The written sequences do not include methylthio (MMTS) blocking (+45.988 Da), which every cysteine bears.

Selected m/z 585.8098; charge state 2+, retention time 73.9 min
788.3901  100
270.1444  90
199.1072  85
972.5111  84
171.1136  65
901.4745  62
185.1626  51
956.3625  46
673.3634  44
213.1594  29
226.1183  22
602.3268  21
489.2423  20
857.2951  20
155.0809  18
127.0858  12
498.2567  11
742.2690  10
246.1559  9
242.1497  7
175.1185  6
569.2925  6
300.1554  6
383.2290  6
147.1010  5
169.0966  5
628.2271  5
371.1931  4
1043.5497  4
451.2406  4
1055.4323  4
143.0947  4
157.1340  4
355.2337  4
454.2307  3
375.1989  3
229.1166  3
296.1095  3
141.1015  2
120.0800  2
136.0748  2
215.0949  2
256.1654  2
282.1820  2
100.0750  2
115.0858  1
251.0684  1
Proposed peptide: [Delta:H(2)C(2)]-TAALDAINEAR, probability 0.85 / none of these, probability 0.15
Modified residues: an acetaldehyde adduct on the N-terminus
Backbone bonds with an ion: 10 of 10
From protein: Venom allergen/ancylostoma secreted protein-like 1 isoform 1 (G4XWW3)
Protein positions: 33-43
Species: Heligmosomoides polygyrus
Neutral mass: 1169.605 Da
Order not fixed by the main ion series: none
Peak labels: 100.0750 -> a1 | 171.1136 -> a2 | 175.1185 -> y1 | 199.1072 -> b2 | 229.1166 -> int LD | 242.1497 -> a3 | 246.1559 -> y2 | 256.1654 -> int AAL | 270.1444 -> b3 | 300.1554 -> int ALD | 355.2337 -> a4 | 371.1931 -> int AALD | 375.1989 -> y3 | 383.2290 -> b4 | 451.2406 -> y8++ | 489.2423 -> y4 | 498.2567 -> b5 | 569.2925 -> b6 | 602.3268 -> y5 | 673.3634 -> y6 | 788.3901 -> y7 | 901.4745 -> y8 | 972.5111 -> y9 | 1043.5497 -> y10

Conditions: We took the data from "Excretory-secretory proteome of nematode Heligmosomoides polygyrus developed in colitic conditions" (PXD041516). The biological material was derived from Heligmosomoides polygyrus bakeri. Sample details: material: excretory-secretory products; time: L4 stage (6 days post infection). enzyme=trypsin. MS used: LTQ Orbitrap Elite.